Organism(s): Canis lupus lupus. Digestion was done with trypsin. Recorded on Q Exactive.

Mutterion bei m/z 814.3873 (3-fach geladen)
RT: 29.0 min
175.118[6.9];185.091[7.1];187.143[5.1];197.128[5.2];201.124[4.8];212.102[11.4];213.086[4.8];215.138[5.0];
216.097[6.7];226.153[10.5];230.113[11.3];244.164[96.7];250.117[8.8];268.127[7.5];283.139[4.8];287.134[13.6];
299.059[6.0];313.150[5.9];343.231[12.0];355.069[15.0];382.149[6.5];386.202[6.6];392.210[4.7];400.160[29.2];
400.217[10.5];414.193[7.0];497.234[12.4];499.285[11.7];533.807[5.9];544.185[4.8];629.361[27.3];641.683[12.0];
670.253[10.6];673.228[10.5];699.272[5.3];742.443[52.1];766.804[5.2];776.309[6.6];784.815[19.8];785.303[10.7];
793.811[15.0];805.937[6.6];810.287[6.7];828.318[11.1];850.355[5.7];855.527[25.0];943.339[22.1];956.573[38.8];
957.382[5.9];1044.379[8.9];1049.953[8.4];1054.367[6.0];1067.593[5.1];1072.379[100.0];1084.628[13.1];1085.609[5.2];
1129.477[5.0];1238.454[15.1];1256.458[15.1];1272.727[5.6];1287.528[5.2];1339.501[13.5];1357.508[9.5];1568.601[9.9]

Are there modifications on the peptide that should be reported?
No, none.

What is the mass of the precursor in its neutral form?
2440.140 Da. Working: subtract the proton mass 1.00728 from the m/z, then multiply by 3.

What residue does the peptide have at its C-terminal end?
Lysine (K).

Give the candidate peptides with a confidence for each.
DFHPSDEDEPSTQTILSQAVPK, 0.99

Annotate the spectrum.
185.091 internal-PS | 187.143 internal-TI-CO | 197.128 internal-VP | 201.124 internal-LS | 212.102 internal-TQ-H2O | 215.138 internal-TI | 216.097 internal-SQ | 226.153 y2-H2O | 230.113 internal-TQ | 244.164 y2 | 287.134 internal-SQA | 343.231 y3 | 382.149 b3-H2O | 386.202 internal-SQAV | 400.160 b3 | 400.217 internal-LSQA | 414.193 internal-PSTQ | 533.807 y10-H2O 2+ | 544.185 internal-PSDED | 629.361 y6 | 670.253 b12-H2O 2+ | 673.228 internal-PSDEDE | 699.272 b6 | 742.443 y7 | 784.815 b14-H2O 2+ | 785.303 b14-NH3 2+ | 793.811 b14 2+ | 828.318 b7 | 850.355 b15 2+ | 855.527 y8 | 943.339 b8 | 956.573 y9 | 1044.379 a9 | 1049.953 b19 2+ | 1054.367 b9-H2O | 1067.593 y10-NH3 | 1072.379 b9 | 1084.628 y10 | 1238.454 b11-H2O | 1256.458 b11 | 1339.501 b12-H2O | 1357.508 b12 | 1568.601 b14-H2O

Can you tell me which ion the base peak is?
It is b9 at m/z 1072.379: the first 9 residues (DFHPSDEDE), charge 1+.

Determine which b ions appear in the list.
b3, b6, b7, b8, b9, b11, b12, b14, b15 and b19.

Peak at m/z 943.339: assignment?
You are looking at b8 at m/z 943.339, which corresponds to the first 8 residues (DFHPSDED), charge 1+.

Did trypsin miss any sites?
No.